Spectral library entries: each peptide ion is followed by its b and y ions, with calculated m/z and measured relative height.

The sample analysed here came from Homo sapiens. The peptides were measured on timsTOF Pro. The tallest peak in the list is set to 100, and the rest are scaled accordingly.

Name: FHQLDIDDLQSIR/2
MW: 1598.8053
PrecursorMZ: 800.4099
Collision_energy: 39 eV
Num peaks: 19
285.13 100 b2
375.24 22 y3
413.19 63 b3
503.29 8 y4
526.28 35 b4
616.38 26 y5
641.30 30 b5
731.40 26 y6
754.39 21 b6
846.43 17 y7
869.42 10 b7
959.52 18 y8
984.44 8 b8
1074.54 26 y9
1097.53 11 b9
1187.63 40 y10
1225.58 7 b10
1315.69 15 y11
1425.70 4 b12

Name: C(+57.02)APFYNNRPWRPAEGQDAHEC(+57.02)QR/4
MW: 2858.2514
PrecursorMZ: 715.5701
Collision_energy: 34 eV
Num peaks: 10
365.16 88 y5(2+)
400.68 82 y6(2+)
458.19 37 y7(2+)
463.21 100 y3
592.25 49 y4
699.30 26 y12(2+)
800.35 31 y6
915.37 87 y7
1030.46 60 b17(2+)
1065.98 43 b18(2+)

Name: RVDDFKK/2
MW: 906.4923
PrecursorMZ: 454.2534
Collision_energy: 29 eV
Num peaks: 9
275.21 4 y2
371.20 24 b3
422.28 18 y3
486.23 100 b4
537.30 20 y4
633.30 16 b5
652.33 27 y5
751.40 4 y6
761.39 17 b6

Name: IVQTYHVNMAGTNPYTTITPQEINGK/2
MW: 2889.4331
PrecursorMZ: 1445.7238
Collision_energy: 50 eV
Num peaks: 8
560.30 100 y5
742.39 16 b6
785.42 79 y7
841.46 40 b7
886.46 92 y8
955.50 36 b8
1100.59 17 y10
1201.64 41 y11

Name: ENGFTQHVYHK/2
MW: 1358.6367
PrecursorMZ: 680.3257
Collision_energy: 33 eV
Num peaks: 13
244.09 14 b2
284.17 40 y2
301.11 67 b3
447.24 100 y3
546.30 76 y4
549.23 80 b5
683.36 14 y5
811.42 54 y6
814.35 33 b7
912.47 14 y7
913.42 30 b8
1059.54 41 y8
1076.48 69 b9

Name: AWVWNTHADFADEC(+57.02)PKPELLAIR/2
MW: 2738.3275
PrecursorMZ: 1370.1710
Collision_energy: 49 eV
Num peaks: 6
258.12 100 b2
543.27 47 b4
758.36 69 b6
895.42 14 b7
1081.48 43 b9
1196.68 27 y10

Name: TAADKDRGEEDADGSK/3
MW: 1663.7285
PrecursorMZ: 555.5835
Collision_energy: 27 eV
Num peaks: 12
291.17 16 y3
359.16 18 b4
477.23 93 y5
532.24 69 y10(2+)
589.75 60 y11(2+)
592.26 98 y6
594.76 91 b11(2+)
653.80 78 y12(2+)
687.79 79 b13(2+)
711.31 100 y13(2+)
746.83 94 y14(2+)
782.35 39 y15(2+)